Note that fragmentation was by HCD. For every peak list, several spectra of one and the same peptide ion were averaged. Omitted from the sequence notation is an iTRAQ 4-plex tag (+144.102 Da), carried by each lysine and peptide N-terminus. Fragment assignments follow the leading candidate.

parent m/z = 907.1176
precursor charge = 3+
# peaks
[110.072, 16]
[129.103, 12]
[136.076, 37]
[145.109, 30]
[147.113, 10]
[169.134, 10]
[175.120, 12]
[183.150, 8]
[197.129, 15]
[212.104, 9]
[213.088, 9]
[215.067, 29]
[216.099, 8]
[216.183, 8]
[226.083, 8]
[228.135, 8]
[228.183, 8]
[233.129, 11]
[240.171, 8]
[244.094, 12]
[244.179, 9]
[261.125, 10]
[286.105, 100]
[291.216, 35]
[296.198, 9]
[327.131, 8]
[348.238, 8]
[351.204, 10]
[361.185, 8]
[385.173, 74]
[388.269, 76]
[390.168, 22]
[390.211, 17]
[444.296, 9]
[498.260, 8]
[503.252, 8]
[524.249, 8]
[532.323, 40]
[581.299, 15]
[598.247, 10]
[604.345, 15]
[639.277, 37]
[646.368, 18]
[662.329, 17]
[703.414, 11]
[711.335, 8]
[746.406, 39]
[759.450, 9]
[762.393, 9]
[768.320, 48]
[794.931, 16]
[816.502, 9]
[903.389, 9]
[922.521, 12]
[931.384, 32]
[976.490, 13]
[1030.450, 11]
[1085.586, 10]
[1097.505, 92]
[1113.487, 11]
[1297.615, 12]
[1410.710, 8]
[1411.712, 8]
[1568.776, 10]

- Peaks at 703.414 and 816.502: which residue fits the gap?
  For a gap of 113.088, the match is leucine or isoleucine (L/I), with residue mass 113.084.

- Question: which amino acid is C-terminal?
  Lysine, written K.

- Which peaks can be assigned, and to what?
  [(291.216, "y1 +K"), (388.269, "y2 +P"), (604.345, "y4 +SE"), (703.414, "y5 +V"), (816.502, "y6 +L"), (746.406, "y12^2+"), (794.931, "y13^2+ +P"), (361.185, "b2 +SE"), (524.249, "b3 +Y"), (639.277, "b4 +D"), (768.320, "b5 +E"), (931.384, "b6 +Y"), (1030.450, "b7 +V"), (1113.487, "b8-H2O"), (903.389, "a6"), (136.076, "Imm-Y"), (145.109, "cleaved tag")]

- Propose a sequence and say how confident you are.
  {"SEYDEYVTPPPFGNYLVSEPK": 0.99}

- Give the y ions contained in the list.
  y1, y2, y4, y5, y6, y12 and y13.

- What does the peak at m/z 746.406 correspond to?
  The peak at m/z 746.406 is y12^2+: the last 12 residues (PPFGNYLVSEPK), charge 2+.

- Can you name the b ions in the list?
  b2, b3, b4, b5, b6 and b7.